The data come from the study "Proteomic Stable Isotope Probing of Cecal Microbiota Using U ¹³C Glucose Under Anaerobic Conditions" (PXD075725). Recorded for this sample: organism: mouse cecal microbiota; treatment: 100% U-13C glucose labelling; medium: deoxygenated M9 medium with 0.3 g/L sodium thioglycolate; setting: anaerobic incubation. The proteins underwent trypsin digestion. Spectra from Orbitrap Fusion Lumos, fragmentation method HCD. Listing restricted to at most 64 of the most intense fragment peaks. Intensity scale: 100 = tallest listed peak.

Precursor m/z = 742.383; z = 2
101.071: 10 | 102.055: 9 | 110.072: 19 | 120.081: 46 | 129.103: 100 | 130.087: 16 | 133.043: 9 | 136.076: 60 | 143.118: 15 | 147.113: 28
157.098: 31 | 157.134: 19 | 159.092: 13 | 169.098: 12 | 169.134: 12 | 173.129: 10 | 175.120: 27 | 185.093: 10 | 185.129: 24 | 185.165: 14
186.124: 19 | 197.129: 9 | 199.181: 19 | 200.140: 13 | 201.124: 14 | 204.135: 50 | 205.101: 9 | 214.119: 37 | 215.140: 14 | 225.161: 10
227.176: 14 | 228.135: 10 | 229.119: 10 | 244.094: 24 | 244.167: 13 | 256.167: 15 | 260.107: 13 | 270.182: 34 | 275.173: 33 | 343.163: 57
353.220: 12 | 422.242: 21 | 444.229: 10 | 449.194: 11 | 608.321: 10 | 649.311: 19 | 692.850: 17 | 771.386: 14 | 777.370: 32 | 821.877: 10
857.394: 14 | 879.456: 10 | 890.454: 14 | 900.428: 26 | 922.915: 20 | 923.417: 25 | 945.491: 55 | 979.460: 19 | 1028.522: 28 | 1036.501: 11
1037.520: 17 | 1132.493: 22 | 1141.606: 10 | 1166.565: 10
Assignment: VNEIKEYWFAGK
Probability: 99%
Chemical formula: C71H102N16O19 | Neutral mass: 1482.751 Da | Residues the ladder does not order: none
Fragment matches: y(1)-H2O 129.103; immonium Y 136.076; b(3) 343.163; y(2) 204.135; immonium F 120.081; b(2) 214.119; y(3) 275.173; y(8) 1028.522; y(1) 147.113; y(7) 900.428; y(4) 422.242; a(2) 186.124; y(11)++ 692.850; y(1)-NH3 130.087; y(6) 771.386; immonium W 159.092; y(9) 1141.606; y(5) 608.321; immonium E 102.055